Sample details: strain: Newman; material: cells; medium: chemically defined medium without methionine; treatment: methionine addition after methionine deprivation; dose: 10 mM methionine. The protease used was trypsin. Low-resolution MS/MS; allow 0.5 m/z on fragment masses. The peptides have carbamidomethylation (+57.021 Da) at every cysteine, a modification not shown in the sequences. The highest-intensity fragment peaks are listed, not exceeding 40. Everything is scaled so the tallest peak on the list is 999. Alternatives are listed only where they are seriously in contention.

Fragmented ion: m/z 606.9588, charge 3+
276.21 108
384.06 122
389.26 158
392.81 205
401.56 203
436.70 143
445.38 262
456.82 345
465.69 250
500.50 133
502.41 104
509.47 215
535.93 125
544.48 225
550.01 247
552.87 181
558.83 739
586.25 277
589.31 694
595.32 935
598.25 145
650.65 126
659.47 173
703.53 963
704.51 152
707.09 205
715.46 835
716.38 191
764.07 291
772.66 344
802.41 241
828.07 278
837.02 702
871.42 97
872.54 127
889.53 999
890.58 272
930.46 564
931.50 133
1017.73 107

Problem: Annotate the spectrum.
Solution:
m/z 889.53: y7
m/z 703.53: y6
m/z 715.46: b6
m/z 558.83: b9++
m/z 837.02: b14++
m/z 589.31: y5
m/z 930.46: b8
m/z 456.82: b8-H2O++
m/z 772.66: b13++
m/z 828.07: b14-H2O++
m/z 586.25: b5
m/z 890.58: y7 iso1
m/z 445.38: y7++
m/z 465.69: b8++
m/z 550.01: b9-H2O++
m/z 802.41: b7
m/z 509.47: y8++
m/z 707.09: b12-H2O++
m/z 392.81: b7-H2O++
m/z 716.38: b6 iso1
m/z 552.87: y9++
m/z 659.47: b11++
m/z 389.26: y3
m/z 704.51: y6 iso1
m/z 500.50: y8-H2O++
m/z 931.50: b8 iso1
m/z 872.54: y7-NH3
m/z 276.21: y2
m/z 1017.73: y8
m/z 502.41: y4

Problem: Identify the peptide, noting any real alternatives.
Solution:
  RANEDESQWNSLLEK [99%]

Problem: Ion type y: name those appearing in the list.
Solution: y2, y3, y4, y5, y6, y7, y8 and y9.

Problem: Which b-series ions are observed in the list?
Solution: b5, b6, b7, b8, b9, b11, b13 and b14.

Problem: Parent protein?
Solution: Transketolase (tkt, P66962), residues 302 to 316.

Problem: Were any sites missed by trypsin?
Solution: Yes; the enzyme missed 1, after R1.